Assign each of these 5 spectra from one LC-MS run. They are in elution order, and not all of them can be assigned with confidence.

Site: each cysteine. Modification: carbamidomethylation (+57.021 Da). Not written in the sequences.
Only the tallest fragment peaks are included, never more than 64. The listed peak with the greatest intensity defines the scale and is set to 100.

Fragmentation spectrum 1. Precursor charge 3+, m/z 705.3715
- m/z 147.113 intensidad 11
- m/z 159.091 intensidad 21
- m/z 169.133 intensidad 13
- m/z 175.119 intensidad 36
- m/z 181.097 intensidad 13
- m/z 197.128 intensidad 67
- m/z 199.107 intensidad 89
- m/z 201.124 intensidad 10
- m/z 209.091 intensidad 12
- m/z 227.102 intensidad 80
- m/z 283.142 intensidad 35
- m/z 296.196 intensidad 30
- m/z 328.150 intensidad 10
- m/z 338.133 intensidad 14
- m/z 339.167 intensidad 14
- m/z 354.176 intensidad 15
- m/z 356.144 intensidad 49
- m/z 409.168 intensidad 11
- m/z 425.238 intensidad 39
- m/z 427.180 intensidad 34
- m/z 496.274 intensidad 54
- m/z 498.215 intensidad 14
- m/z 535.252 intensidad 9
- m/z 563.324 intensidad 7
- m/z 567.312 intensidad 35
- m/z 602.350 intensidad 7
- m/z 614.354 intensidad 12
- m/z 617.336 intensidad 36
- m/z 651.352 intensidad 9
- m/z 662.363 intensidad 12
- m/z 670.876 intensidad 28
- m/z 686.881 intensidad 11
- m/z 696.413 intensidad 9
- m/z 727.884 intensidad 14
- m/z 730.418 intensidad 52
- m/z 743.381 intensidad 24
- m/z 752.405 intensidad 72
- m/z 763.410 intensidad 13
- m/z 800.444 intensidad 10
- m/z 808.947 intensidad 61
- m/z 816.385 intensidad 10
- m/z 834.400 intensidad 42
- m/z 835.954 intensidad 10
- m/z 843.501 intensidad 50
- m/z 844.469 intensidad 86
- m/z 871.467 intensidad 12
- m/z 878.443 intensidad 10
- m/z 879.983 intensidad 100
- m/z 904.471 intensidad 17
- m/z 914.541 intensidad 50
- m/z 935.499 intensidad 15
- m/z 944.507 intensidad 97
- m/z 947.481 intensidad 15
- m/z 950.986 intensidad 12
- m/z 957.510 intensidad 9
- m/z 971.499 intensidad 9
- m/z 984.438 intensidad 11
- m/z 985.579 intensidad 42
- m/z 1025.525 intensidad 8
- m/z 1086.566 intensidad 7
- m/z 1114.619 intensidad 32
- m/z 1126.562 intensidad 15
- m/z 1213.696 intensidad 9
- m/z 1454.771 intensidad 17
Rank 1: (+26.02)-EAEAAIYHLQLFEELRR
ID confidence: fairly confident, 85%
Other contenders: -
Share of listed intensity explained: 48%
Residues the ladder does not order: E1-A2, L9-R16
Labelled peaks:
- m/z 147.113 intensidad 11 "none"
- m/z 159.091 intensidad 21 "none"
- m/z 169.133 intensidad 13 "none"
- m/z 175.119 intensidad 36 "y1"
- m/z 181.097 intensidad 13 "none"
- m/z 197.128 intensidad 67 "none"
- m/z 199.107 intensidad 89 "a2"
- m/z 201.124 intensidad 10 "none"
- m/z 209.091 intensidad 12 "b2-H2O"
- m/z 227.102 intensidad 80 "b2"
- m/z 283.142 intensidad 35 "none"
- m/z 296.196 intensidad 30 "none"
- m/z 328.150 intensidad 10 "a3"
- m/z 338.133 intensidad 14 "b3-H2O"
- m/z 339.167 intensidad 14 "none"
- m/z 354.176 intensidad 15 "none"
- m/z 356.144 intensidad 49 "b3"
- m/z 409.168 intensidad 11 "b4-H2O"
- m/z 425.238 intensidad 39 "none"
- m/z 427.180 intensidad 34 "b4"
- m/z 496.274 intensidad 54 "none"
- m/z 498.215 intensidad 14 "b5"
- m/z 535.252 intensidad 9 "none"
- m/z 563.324 intensidad 7 "none"
- m/z 567.312 intensidad 35 "none"
- m/z 602.350 intensidad 7 "y9++"
- m/z 614.354 intensidad 12 "none"
- m/z 617.336 intensidad 36 "none"
- m/z 651.352 intensidad 9 "none"
- m/z 662.363 intensidad 12 "y10-NH3++"
- m/z 670.876 intensidad 28 "y10++"
- m/z 686.881 intensidad 11 "none"
- m/z 696.413 intensidad 9 "none"
- m/z 727.884 intensidad 14 "none"
- m/z 730.418 intensidad 52 "none"
- m/z 743.381 intensidad 24 "none"
- m/z 752.405 intensidad 72 "y11++"
- m/z 763.410 intensidad 13 "none"
- m/z 800.444 intensidad 10 "none"
- m/z 808.947 intensidad 61 "y12++"
- m/z 816.385 intensidad 10 "none"
- m/z 834.400 intensidad 42 "none"
- m/z 835.954 intensidad 10 "y13-NH3++"
- m/z 843.501 intensidad 50 "none"
- m/z 844.469 intensidad 86 "y13++"
- m/z 871.467 intensidad 12 "y14-NH3++"
- m/z 878.443 intensidad 10 "none"
- m/z 879.983 intensidad 100 "y14++"
- m/z 904.471 intensidad 17 "none"
- m/z 914.541 intensidad 50 "none"
- m/z 935.499 intensidad 15 "y15-H2O++"
- m/z 944.507 intensidad 97 "y15++"
- m/z 947.481 intensidad 15 "none"
- m/z 950.986 intensidad 12 "none"
- m/z 957.510 intensidad 9 "none"
- m/z 971.499 intensidad 9 "none"
- m/z 984.438 intensidad 11 "none"
- m/z 985.579 intensidad 42 "none"
- m/z 1025.525 intensidad 8 "none"
- m/z 1086.566 intensidad 7 "none"
- m/z 1114.619 intensidad 32 "none"
- m/z 1126.562 intensidad 15 "none"
- m/z 1213.696 intensidad 9 "none"
- m/z 1454.771 intensidad 17 "none"

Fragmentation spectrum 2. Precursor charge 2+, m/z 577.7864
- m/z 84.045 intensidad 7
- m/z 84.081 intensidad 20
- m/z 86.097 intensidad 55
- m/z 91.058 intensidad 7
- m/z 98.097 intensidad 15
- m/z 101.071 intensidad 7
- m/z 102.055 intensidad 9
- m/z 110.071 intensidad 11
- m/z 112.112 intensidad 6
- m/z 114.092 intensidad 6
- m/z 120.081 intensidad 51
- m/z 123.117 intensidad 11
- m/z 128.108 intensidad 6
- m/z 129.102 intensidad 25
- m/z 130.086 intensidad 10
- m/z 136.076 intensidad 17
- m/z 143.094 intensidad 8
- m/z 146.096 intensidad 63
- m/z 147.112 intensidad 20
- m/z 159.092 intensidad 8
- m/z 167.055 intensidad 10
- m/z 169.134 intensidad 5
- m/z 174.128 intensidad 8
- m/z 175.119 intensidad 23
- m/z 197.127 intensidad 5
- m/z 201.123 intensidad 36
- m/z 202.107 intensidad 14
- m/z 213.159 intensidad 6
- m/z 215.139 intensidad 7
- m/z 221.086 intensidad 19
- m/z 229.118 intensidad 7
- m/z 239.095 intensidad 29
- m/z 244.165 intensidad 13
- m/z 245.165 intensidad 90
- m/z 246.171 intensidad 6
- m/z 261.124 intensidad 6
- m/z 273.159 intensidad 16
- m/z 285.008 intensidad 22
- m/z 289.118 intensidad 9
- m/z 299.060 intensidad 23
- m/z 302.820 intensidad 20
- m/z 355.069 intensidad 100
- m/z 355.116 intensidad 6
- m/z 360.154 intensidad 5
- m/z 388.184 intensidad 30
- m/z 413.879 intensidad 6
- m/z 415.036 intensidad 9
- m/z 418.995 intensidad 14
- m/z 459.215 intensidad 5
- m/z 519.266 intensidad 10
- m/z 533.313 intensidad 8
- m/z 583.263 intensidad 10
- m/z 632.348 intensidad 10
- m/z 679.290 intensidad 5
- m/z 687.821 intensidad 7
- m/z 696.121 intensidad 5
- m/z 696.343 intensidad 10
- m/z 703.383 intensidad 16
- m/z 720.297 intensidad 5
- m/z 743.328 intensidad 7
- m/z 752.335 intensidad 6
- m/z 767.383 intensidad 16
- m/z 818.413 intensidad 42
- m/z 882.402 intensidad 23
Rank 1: (+26.02)-VFDAIM(+15.99)NFR
ID confidence: fairly confident, 85%
Other contenders: -
Share of listed intensity explained: 39%
Residues the ladder does not order: V1-F2, M6-F8
Labelled peaks:
- m/z 84.045 intensidad 7 "none"
- m/z 84.081 intensidad 20 "none"
- m/z 86.097 intensidad 55 "imm. L/I"
- m/z 91.058 intensidad 7 "none"
- m/z 98.097 intensidad 15 "a1"
- m/z 101.071 intensidad 7 "none"
- m/z 102.055 intensidad 9 "none"
- m/z 110.071 intensidad 11 "none"
- m/z 112.112 intensidad 6 "none"
- m/z 114.092 intensidad 6 "none"
- m/z 120.081 intensidad 51 "imm. F"
- m/z 123.117 intensidad 11 "none"
- m/z 128.108 intensidad 6 "none"
- m/z 129.102 intensidad 25 "none"
- m/z 130.086 intensidad 10 "none"
- m/z 136.076 intensidad 17 "none"
- m/z 143.094 intensidad 8 "none"
- m/z 146.096 intensidad 63 "none"
- m/z 147.112 intensidad 20 "none"
- m/z 159.092 intensidad 8 "none"
- m/z 167.055 intensidad 10 "none"
- m/z 169.134 intensidad 5 "none"
- m/z 174.128 intensidad 8 "none"
- m/z 175.119 intensidad 23 "y1"
- m/z 197.127 intensidad 5 "none"
- m/z 201.123 intensidad 36 "none"
- m/z 202.107 intensidad 14 "none"
- m/z 213.159 intensidad 6 "none"
- m/z 215.139 intensidad 7 "none"
- m/z 221.086 intensidad 19 "none"
- m/z 229.118 intensidad 7 "none"
- m/z 239.095 intensidad 29 "none"
- m/z 244.165 intensidad 13 "none"
- m/z 245.165 intensidad 90 "a2"
- m/z 246.171 intensidad 6 "none"
- m/z 261.124 intensidad 6 "none"
- m/z 273.159 intensidad 16 "b2"
- m/z 285.008 intensidad 22 "none"
- m/z 289.118 intensidad 9 "none"
- m/z 299.060 intensidad 23 "none"
- m/z 302.820 intensidad 20 "none"
- m/z 355.069 intensidad 100 "none"
- m/z 355.116 intensidad 6 "none"
- m/z 360.154 intensidad 5 "none"
- m/z 388.184 intensidad 30 "b3"
- m/z 413.879 intensidad 6 "none"
- m/z 415.036 intensidad 9 "none"
- m/z 418.995 intensidad 14 "none"
- m/z 459.215 intensidad 5 "b4"
- m/z 519.266 intensidad 10 "y4-CH4SO"
- m/z 533.313 intensidad 8 "none"
- m/z 583.263 intensidad 10 "y4"
- m/z 632.348 intensidad 10 "y5-CH4SO"
- m/z 679.290 intensidad 5 "none"
- m/z 687.821 intensidad 7 "none"
- m/z 696.121 intensidad 5 "none"
- m/z 696.343 intensidad 10 "y5"
- m/z 703.383 intensidad 16 "y6-CH4SO"
- m/z 720.297 intensidad 5 "none"
- m/z 743.328 intensidad 7 "none"
- m/z 752.335 intensidad 6 "none"
- m/z 767.383 intensidad 16 "y6"
- m/z 818.413 intensidad 42 "y7-CH4SO"
- m/z 882.402 intensidad 23 "y7"

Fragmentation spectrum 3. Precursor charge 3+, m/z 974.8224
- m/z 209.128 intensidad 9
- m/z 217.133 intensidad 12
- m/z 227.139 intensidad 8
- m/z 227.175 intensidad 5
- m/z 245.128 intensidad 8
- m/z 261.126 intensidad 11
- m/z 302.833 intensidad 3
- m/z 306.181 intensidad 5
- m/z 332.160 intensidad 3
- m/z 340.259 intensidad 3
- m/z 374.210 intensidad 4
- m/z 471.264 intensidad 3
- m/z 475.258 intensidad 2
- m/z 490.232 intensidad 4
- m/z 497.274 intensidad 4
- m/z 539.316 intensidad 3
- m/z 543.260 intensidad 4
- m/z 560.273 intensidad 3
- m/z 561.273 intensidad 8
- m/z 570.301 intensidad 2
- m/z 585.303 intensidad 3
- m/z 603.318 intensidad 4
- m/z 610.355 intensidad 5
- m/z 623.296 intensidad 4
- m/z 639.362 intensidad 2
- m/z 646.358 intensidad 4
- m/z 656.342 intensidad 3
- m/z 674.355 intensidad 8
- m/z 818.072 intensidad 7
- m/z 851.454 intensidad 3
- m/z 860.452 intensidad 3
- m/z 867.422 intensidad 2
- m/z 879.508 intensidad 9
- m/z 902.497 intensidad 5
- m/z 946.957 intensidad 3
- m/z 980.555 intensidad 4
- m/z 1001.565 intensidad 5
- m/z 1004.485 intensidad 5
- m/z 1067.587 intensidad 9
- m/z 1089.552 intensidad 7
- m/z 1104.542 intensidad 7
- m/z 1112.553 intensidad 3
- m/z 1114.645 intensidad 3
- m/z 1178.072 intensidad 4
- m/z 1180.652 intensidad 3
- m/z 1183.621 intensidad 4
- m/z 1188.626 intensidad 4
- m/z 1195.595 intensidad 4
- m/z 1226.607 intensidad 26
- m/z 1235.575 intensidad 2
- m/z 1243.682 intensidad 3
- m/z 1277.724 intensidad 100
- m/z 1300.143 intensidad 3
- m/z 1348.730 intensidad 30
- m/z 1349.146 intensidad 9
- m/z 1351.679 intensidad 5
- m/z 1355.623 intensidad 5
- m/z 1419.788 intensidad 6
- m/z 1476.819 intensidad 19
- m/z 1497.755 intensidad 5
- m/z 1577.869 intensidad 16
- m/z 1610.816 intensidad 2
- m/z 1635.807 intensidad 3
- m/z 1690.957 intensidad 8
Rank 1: (+26.02)-LSPFPFSIDQEGNIYVTQALDREEK
ID confidence: fairly confident, 85%
Other contenders: -
Share of listed intensity explained: 20%
Residues the ladder does not order: L1-S2, S7-I8, Q10-E11, G12-I14, T17-Q18, A19-K25
Labelled peaks:
- m/z 209.128 intensidad 9 "b2-H2O"
- m/z 217.133 intensidad 12 "none"
- m/z 227.139 intensidad 8 "b2"
- m/z 227.175 intensidad 5 "none"
- m/z 245.128 intensidad 8 "none"
- m/z 261.126 intensidad 11 "none"
- m/z 302.833 intensidad 3 "none"
- m/z 306.181 intensidad 5 "b3-H2O"
- m/z 332.160 intensidad 3 "none"
- m/z 340.259 intensidad 3 "none"
- m/z 374.210 intensidad 4 "none"
- m/z 471.264 intensidad 3 "b4"
- m/z 475.258 intensidad 2 "none"
- m/z 490.232 intensidad 4 "none"
- m/z 497.274 intensidad 4 "none"
- m/z 539.316 intensidad 3 "none"
- m/z 543.260 intensidad 4 "none"
- m/z 560.273 intensidad 3 "none"
- m/z 561.273 intensidad 8 "none"
- m/z 570.301 intensidad 2 "none"
- m/z 585.303 intensidad 3 "none"
- m/z 603.318 intensidad 4 "none"
- m/z 610.355 intensidad 5 "none"
- m/z 623.296 intensidad 4 "none"
- m/z 639.362 intensidad 2 "none"
- m/z 646.358 intensidad 4 "none"
- m/z 656.342 intensidad 3 "none"
- m/z 674.355 intensidad 8 "none"
- m/z 818.072 intensidad 7 "none"
- m/z 851.454 intensidad 3 "none"
- m/z 860.452 intensidad 3 "y7"
- m/z 867.422 intensidad 2 "none"
- m/z 879.508 intensidad 9 "none"
- m/z 902.497 intensidad 5 "none"
- m/z 946.957 intensidad 3 "y16++"
- m/z 980.555 intensidad 4 "none"
- m/z 1001.565 intensidad 5 "none"
- m/z 1004.485 intensidad 5 "y17++"
- m/z 1067.587 intensidad 9 "none"
- m/z 1089.552 intensidad 7 "y9"
- m/z 1104.542 intensidad 7 "y19++"
- m/z 1112.553 intensidad 3 "none"
- m/z 1114.645 intensidad 3 "none"
- m/z 1178.072 intensidad 4 "y20++"
- m/z 1180.652 intensidad 3 "none"
- m/z 1183.621 intensidad 4 "none"
- m/z 1188.626 intensidad 4 "y10"
- m/z 1195.595 intensidad 4 "none"
- m/z 1226.607 intensidad 26 "y21++"
- m/z 1235.575 intensidad 2 "none"
- m/z 1243.682 intensidad 3 "none"
- m/z 1277.724 intensidad 100 "none"
- m/z 1300.143 intensidad 3 "y22++"
- m/z 1348.730 intensidad 30 "none"
- m/z 1349.146 intensidad 9 "none"
- m/z 1351.679 intensidad 5 "y11"
- m/z 1355.623 intensidad 5 "none"
- m/z 1419.788 intensidad 6 "none"
- m/z 1476.819 intensidad 19 "none"
- m/z 1497.755 intensidad 5 "none"
- m/z 1577.869 intensidad 16 "none"
- m/z 1610.816 intensidad 2 "none"
- m/z 1635.807 intensidad 3 "y14"
- m/z 1690.957 intensidad 8 "none"

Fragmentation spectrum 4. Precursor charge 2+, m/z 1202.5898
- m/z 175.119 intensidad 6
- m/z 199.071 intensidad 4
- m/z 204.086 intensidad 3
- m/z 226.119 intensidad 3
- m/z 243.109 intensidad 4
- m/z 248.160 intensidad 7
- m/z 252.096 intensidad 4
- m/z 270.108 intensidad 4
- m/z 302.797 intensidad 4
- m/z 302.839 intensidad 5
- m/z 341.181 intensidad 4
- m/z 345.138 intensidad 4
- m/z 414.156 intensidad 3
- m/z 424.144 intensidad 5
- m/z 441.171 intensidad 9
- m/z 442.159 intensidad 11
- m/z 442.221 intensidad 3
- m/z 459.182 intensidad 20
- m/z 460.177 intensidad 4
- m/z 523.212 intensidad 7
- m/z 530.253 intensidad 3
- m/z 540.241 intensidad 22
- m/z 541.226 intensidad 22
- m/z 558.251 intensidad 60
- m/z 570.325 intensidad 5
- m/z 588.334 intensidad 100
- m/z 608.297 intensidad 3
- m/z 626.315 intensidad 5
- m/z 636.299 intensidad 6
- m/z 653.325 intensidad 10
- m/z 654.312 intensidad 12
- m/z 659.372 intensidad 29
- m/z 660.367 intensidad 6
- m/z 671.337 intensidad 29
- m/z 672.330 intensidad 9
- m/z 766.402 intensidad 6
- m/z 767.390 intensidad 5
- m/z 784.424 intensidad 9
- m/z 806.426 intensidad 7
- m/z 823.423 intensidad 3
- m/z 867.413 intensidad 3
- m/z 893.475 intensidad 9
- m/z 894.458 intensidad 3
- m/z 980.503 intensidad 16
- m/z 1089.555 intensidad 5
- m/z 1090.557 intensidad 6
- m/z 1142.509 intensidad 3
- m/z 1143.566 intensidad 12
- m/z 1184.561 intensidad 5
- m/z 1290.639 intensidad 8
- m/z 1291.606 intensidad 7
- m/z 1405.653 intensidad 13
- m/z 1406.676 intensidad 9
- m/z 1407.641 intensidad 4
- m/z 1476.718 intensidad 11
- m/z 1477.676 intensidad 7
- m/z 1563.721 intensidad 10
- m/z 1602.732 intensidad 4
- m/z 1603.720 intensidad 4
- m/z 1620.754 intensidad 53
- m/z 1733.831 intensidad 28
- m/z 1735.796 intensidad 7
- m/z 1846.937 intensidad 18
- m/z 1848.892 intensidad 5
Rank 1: not identified

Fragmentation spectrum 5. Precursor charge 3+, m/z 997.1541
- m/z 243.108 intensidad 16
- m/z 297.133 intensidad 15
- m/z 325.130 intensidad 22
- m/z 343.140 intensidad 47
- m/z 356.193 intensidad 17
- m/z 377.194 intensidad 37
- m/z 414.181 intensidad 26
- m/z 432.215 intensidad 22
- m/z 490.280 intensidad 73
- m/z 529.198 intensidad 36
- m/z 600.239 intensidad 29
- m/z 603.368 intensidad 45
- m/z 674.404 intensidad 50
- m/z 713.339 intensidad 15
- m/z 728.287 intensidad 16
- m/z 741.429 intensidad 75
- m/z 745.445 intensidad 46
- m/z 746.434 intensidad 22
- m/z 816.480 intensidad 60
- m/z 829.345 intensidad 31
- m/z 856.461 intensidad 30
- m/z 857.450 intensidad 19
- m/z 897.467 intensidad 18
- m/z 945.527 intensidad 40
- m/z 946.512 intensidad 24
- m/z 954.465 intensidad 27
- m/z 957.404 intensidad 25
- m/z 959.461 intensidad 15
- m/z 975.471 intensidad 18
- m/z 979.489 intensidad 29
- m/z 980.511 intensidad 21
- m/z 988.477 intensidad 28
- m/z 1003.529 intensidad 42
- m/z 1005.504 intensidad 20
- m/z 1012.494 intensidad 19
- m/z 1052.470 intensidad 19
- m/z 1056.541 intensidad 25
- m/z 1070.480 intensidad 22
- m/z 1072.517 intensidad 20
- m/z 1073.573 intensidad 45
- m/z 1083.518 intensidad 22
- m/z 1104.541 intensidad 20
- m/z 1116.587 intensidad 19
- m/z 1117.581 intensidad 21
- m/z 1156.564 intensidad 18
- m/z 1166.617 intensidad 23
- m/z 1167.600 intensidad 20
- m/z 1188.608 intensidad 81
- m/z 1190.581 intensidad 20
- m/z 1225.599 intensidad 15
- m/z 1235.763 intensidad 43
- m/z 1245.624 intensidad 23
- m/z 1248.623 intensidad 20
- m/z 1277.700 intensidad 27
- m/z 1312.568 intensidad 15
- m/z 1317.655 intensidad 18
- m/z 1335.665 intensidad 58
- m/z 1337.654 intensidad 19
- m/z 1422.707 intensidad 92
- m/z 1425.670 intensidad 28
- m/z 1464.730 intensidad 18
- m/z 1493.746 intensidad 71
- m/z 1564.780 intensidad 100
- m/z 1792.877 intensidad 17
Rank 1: (+42.01)-NWADAQTQIQNIAASFDQEAAAILMAR
ID confidence: leaning, 80%
Other contenders: -
Labelled peaks:
- m/z 243.108 intensidad 16 "int(QN)"
- m/z 297.133 intensidad 15 "none"
- m/z 325.130 intensidad 22 "b2-H2O"
- m/z 343.140 intensidad 47 "b2"
- m/z 356.193 intensidad 17 "int(IQN)"
- m/z 377.194 intensidad 37 "y3"
- m/z 414.181 intensidad 26 "b3"
- m/z 432.215 intensidad 22 "none"
- m/z 490.280 intensidad 73 "y4"
- m/z 529.198 intensidad 36 "b4"
- m/z 600.239 intensidad 29 "b5"
- m/z 603.368 intensidad 45 "y5"
- m/z 674.404 intensidad 50 "y6"
- m/z 713.339 intensidad 15 "none"
- m/z 728.287 intensidad 16 "b6"
- m/z 741.429 intensidad 75 "none"
- m/z 745.445 intensidad 46 "y7"
- m/z 746.434 intensidad 22 "none"
- m/z 816.480 intensidad 60 "y8"
- m/z 829.345 intensidad 31 "b7"
- m/z 856.461 intensidad 30 "none"
- m/z 857.450 intensidad 19 "none"
- m/z 897.467 intensidad 18 "none"
- m/z 945.527 intensidad 40 "y9"
- m/z 946.512 intensidad 24 "none"
- m/z 954.465 intensidad 27 "none"
- m/z 957.404 intensidad 25 "b8"
- m/z 959.461 intensidad 15 "none"
- m/z 975.471 intensidad 18 "none"
- m/z 979.489 intensidad 29 "none"
- m/z 980.511 intensidad 21 "none"
- m/z 988.477 intensidad 28 "none"
- m/z 1003.529 intensidad 42 "none"
- m/z 1005.504 intensidad 20 "none"
- m/z 1012.494 intensidad 19 "none"
- m/z 1052.470 intensidad 19 "b9-H2O"
- m/z 1056.541 intensidad 25 "y10-NH3"
- m/z 1070.480 intensidad 22 "b9"
- m/z 1072.517 intensidad 20 "none"
- m/z 1073.573 intensidad 45 "y10"
- m/z 1083.518 intensidad 22 "none"
- m/z 1104.541 intensidad 20 "none"
- m/z 1116.587 intensidad 19 "none"
- m/z 1117.581 intensidad 21 "none"
- m/z 1156.564 intensidad 18 "none"
- m/z 1166.617 intensidad 23 "none"
- m/z 1167.600 intensidad 20 "none"
- m/z 1188.608 intensidad 81 "y11"
- m/z 1190.581 intensidad 20 "none"
- m/z 1225.599 intensidad 15 "none"
- m/z 1235.763 intensidad 43 "none"
- m/z 1245.624 intensidad 23 "none"
- m/z 1248.623 intensidad 20 "none"
- m/z 1277.700 intensidad 27 "none"
- m/z 1312.568 intensidad 15 "b11"
- m/z 1317.655 intensidad 18 "y12-H2O"
- m/z 1335.665 intensidad 58 "y12"
- m/z 1337.654 intensidad 19 "none"
- m/z 1422.707 intensidad 92 "y13"
- m/z 1425.670 intensidad 28 "b12"
- m/z 1464.730 intensidad 18 "none"
- m/z 1493.746 intensidad 71 "y14"
- m/z 1564.780 intensidad 100 "y15"
- m/z 1792.877 intensidad 17 "none"

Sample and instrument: Material from Mus musculus was analysed. Digestion enzyme: trypsin. The fragmentation method was HCD.